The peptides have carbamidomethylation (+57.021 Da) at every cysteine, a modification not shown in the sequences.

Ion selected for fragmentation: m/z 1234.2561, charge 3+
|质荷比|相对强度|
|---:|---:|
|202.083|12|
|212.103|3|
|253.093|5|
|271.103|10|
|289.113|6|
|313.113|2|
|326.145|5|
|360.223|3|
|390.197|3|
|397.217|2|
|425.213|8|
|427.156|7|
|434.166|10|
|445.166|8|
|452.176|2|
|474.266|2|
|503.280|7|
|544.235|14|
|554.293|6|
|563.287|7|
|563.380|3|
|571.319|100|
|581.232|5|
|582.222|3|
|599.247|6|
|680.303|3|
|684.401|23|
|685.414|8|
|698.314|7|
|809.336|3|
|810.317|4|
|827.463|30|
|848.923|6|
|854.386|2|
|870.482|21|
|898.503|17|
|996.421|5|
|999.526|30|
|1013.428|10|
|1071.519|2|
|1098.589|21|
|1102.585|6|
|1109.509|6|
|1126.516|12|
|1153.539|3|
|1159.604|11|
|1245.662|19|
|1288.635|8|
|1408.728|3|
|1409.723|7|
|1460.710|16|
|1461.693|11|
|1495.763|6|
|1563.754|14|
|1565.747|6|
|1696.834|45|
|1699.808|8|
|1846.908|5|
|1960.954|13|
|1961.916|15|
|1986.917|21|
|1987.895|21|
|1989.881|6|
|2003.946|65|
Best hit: GPMSMKEVDEQ[+0.9840]MLAIQSKNSSYFVEWIPNNVK (tentative) or GPMSMKEVDEQMLAIQ[+0.9840]SKNSSYFVEWIPNNVK (speculative) or GPMSMKEVDEQMLAIQSKNSSYFVEWIPNNVK selected as M+1 (speculative)
Measured neutral mass: 3699.746 Da
Assignments for the leading candidate: 360.22 -> y3 | 474.27 -> y4 | 571.32 -> y5 | 684.40 -> y6 | 870.48 -> y7 | 999.53 -> y8 | 1098.59 -> y9 | 1245.66 -> y10 | 1408.73 -> y11 | 1495.76 -> y12 | 1696.83 -> y14 | 848.92 -> y14^2 | 1565.75 -> b27^2 | 554.29 -> y5-17 | 1699.81 -> y29-17^2 | 1986.92 -> b18-18 | 1987.90 -> b18-17 | 202.08 -> internal NS | 212.10 -> internal PN | 271.10 -> internal NSS-18 | 289.11 -> internal NSS | 326.15 -> internal PNN | 425.21 -> internal PNNV | 452.18 -> internal NSSY

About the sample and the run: The biological source of the sample is Homo sapiens. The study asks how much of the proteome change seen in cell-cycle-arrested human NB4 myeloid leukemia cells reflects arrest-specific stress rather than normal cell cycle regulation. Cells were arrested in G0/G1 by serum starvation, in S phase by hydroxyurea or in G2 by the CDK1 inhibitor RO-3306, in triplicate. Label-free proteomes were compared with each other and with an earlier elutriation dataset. Digestion was done with trypsin. Fragmentation mode: HCD.